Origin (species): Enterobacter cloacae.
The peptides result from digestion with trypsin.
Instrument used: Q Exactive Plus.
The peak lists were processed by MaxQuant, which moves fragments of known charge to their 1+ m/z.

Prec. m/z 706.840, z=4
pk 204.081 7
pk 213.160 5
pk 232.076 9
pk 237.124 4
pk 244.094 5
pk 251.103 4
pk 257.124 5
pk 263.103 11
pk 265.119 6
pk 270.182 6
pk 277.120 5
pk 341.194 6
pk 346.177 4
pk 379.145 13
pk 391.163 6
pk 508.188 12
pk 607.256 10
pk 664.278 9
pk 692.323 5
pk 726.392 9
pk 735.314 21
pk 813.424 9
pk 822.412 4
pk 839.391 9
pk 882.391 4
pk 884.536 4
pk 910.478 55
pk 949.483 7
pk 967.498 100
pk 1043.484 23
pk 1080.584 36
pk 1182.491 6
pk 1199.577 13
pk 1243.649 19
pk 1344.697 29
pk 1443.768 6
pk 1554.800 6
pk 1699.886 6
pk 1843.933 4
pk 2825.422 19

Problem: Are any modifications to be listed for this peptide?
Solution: Yes. Mods: carbamidomethylation on C1.

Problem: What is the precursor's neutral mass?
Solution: 2823.331 Da [(m/z − 1.00728) × 4].

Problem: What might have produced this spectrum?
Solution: C[+57.0215]AFEVGAFDQGAQVTYLGPSGSQIGHK
Estimated confidence: 99%

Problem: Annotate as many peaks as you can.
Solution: y3+ 341.19 | y7+ 726.39 | y8+ 813.42 | y9+ 910.48 | y10+ 967.50 | y11+ 1080.58 | y12+ 1243.65 | y13+ 1344.70 | y14+ 1443.77 | y17+ 1699.89 | b2+ 232.08 | b3+ 379.15 | b4+ 508.19 | b5+ 607.26 | b6+ 664.28 | b7+ 735.31 | b8+ 882.39 | b11+ 1182.49 | y10-H2O+ 949.48 | y15-NH3+ 1554.80 | a2+ 204.08 | internal TY-CO 237.12 | internal DQ 244.09 | internal QGA 257.12 | internal FD 263.10 | internal TY 265.12 | internal FE 277.12 | internal FDQ 391.16

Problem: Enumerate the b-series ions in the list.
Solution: b2, b3, b4, b5, b6, b7, b8 and b11.

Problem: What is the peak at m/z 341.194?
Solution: What appears at m/z 341.194 is y3+, namely the last 3 residues (GHK), charge 1+.